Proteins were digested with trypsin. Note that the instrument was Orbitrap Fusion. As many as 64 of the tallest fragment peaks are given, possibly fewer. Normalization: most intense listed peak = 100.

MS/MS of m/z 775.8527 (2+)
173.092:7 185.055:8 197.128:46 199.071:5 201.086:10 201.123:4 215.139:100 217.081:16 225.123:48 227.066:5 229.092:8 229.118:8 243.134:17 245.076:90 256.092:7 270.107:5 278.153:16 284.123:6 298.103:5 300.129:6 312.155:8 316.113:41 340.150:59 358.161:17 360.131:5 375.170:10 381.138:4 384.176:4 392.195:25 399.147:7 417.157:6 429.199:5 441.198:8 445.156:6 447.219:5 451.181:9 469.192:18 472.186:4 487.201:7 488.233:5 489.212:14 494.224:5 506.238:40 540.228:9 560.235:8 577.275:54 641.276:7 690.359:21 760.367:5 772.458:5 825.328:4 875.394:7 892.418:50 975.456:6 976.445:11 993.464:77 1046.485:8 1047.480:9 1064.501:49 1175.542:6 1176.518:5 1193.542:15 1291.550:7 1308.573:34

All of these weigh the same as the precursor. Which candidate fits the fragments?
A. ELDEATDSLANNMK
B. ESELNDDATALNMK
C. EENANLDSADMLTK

Pick A, ELDEATDSLANNMK.

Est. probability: 99%
Assigned peaks:
internal AT 173.092
internal TD-H2O 199.071
internal EA 201.086
internal SL 201.123
a2+ 215.139
internal TD 217.081
b2-H2O+ 225.123
internal DE-H2O 227.066
internal NN 229.092
internal LD 229.118
b2+ 243.134
internal DE 245.076
y2+ 278.153
internal DEA-H2O 298.103
internal ANN 300.129
internal DEA 316.113
b3-H2O+ 340.150
b3+ 358.161
internal NNM 360.131
y3-NH3+ 375.170
y3+ 392.195
internal LDEA 429.199
b4-H2O+ 469.192
b4+ 487.201
y9-H2O++ 488.233
y4-NH3+ 489.212
y4+ 506.238
b5-H2O+ 540.228
y5+ 577.275
b6-H2O+ 641.276
y6+ 690.359
y7-NH3+ 760.367
y8-NH3+ 875.394
y8+ 892.418
y9-H2O+ 975.456
y9-NH3+ 976.445
y9+ 993.464
y10-H2O+ 1046.485
y10-NH3+ 1047.480
y10+ 1064.501
y11-H2O+ 1175.542
y11-NH3+ 1176.518
y11+ 1193.542
y12-NH3+ 1291.550
y12+ 1308.573